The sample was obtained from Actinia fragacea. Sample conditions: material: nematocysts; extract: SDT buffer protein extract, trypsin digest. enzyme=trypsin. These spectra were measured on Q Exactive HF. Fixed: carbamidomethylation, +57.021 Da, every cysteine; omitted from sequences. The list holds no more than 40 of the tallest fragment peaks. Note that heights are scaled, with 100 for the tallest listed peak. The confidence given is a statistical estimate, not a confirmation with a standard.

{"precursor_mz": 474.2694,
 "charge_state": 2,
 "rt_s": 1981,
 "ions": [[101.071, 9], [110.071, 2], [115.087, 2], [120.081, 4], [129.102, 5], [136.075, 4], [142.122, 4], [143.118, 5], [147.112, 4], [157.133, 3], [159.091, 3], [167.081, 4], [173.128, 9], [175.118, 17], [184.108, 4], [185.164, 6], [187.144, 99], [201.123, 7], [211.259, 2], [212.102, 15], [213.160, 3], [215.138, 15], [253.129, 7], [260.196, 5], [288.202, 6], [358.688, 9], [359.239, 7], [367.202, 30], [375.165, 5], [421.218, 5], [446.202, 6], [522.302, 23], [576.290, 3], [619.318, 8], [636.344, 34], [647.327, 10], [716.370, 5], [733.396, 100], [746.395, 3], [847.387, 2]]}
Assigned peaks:
175.118  y1
288.202  y2
359.239  y3
522.302  y4
636.344  y5
733.396  y6
367.202  y6(2+)
215.138  b2
619.318  y5-NH3
716.370  y6-NH3
358.688  y6-NH3(2+)
187.144  a2
184.108  int(PN-CO)
212.102  int(PN)
375.165  int(PNY)
446.202  int(PNYA)
136.075  Y immonium
Top candidate: TIPNYAIR (high)
Modified residues: none | Intensity explained: 78% | Cleavages seen: 6 of 7 | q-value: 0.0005 | Observed mass: 946.524 Da